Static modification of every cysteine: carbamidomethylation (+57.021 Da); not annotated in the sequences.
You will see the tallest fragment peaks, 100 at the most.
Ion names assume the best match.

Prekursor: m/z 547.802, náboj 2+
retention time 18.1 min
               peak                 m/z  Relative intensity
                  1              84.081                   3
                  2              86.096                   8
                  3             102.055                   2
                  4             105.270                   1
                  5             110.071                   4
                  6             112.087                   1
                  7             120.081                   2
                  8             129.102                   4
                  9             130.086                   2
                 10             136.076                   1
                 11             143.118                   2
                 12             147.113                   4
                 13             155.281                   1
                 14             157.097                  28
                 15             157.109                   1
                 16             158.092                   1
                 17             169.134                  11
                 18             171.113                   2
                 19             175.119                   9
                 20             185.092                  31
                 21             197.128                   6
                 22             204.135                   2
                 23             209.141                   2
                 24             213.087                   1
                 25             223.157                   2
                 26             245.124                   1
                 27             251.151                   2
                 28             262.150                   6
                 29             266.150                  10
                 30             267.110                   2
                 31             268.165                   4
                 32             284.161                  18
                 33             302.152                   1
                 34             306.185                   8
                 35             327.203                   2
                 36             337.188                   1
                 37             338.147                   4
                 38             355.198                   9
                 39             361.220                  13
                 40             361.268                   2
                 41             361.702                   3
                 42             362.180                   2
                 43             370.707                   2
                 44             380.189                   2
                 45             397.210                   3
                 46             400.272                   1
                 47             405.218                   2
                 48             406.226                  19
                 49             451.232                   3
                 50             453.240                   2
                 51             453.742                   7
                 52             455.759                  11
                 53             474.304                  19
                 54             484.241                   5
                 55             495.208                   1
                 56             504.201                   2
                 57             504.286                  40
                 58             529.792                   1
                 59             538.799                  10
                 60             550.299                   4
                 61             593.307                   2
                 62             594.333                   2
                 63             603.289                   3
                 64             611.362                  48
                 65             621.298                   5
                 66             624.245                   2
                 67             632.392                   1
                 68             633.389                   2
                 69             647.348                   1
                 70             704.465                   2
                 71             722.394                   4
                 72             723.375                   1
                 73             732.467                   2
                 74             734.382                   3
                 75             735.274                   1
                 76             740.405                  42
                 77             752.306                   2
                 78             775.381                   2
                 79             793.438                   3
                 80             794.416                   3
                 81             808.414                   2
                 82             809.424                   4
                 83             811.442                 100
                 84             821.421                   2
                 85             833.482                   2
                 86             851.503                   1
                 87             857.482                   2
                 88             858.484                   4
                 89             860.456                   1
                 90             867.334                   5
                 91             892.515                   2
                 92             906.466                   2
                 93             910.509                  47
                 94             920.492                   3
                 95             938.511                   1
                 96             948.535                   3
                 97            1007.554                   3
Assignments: [(175.119, "y1"), (262.150, "y2"), (361.220, "y3"), (474.304, "y4"), (611.362, "y5"), (306.185, "y5(2+)"), (740.405, "y6"), (370.707, "y6(2+)"), (811.442, "y7"), (406.226, "y7(2+)"), (910.509, "y8"), (455.759, "y8(2+)"), (504.286, "y9(2+)"), (185.092, "b2"), (284.161, "b3"), (355.198, "b4"), (484.241, "b5"), (621.298, "b6"), (734.382, "b7"), (920.492, "b9"), (157.109, "y1-H2O"), (158.092, "y1-NH3"), (245.124, "y2-NH3"), (594.333, "y5-NH3"), (722.394, "y6-H2O"), (723.375, "y6-NH3"), (361.702, "y6-H2O(2+)"), (793.438, "y7-H2O"), (794.416, "y7-NH3"), (266.150, "b3-H2O"), (337.188, "b4-H2O"), (603.289, "b6-H2O"), (157.097, "a2"), (327.203, "a4"), (593.307, "a6"), (538.799, "prec-H2O(2+)"), (143.118, "internal-VA-CO"), (169.134, "internal-PV-CO"), (171.113, "internal-VA"), (197.128, "internal-PV"), (223.157, "internal-HI-CO"), (251.151, "internal-HI"), (267.110, "internal-EH"), (268.165, "internal-PVA"), (338.147, "internal-AEH"), (397.210, "internal-PVAE"), (451.232, "internal-AEHI"), (647.348, "internal-PVAEHI"), (86.096, "imm L/I"), (102.055, "imm E"), (110.071, "imm H"), (112.087, "imm R-NH3")]
ID: SPVAEHIVSR - 0.99
Mods: none | Calculated monoisotopic mass: 1093.5880 Da | Matched intensity: 85% | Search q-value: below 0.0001 | Source protein: Uncharacterized protein (TGME49_292950, A0A125YMU5) | Position in protein: 1251-1260 | Organism: Toxoplasma gondii | Neutral mass: 1093.589 Da

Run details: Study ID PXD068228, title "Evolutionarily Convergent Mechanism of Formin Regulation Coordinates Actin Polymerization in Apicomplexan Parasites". Origin (species): Toxoplasma gondii ME49. Recorded for this sample: strain: ME49; extract: in-gel tryptic digest. The protein sample was treated with trypsin for digestion. Note that the instrument was Orbitrap Eclipse.